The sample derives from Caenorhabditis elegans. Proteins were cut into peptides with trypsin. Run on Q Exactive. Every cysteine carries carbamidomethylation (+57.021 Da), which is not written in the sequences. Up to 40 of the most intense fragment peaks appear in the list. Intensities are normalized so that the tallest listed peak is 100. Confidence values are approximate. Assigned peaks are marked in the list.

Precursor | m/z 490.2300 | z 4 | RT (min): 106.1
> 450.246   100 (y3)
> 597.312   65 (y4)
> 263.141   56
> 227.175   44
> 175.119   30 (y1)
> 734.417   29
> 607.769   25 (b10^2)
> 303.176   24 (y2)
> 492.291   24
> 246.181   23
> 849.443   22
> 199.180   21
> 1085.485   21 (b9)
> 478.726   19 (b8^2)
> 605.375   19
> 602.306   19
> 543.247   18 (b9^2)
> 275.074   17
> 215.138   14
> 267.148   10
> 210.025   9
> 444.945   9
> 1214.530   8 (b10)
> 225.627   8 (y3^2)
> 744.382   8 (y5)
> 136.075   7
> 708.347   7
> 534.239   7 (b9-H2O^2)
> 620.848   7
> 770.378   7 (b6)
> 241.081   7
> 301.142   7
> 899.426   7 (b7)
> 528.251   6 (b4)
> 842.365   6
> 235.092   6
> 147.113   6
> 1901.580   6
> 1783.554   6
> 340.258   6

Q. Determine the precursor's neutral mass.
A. Computed: 1956.891 Da. Method: (m/z − 1.00728) × 4.

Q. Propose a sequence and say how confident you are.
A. KDFHLEEGEEFFFQR, 0.99

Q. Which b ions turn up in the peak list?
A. b4, b6, b7, b8, b9 and b10.

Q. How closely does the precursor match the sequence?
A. The computed m/z is 490.2324; the error is therefore -5.0 ppm.

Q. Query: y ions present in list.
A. y1, y2, y3, y4 and y5.

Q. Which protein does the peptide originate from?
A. 3-hydroxyanthranilate 3,4-dioxygenase (haao-1, Q19341), residues 46 to 60.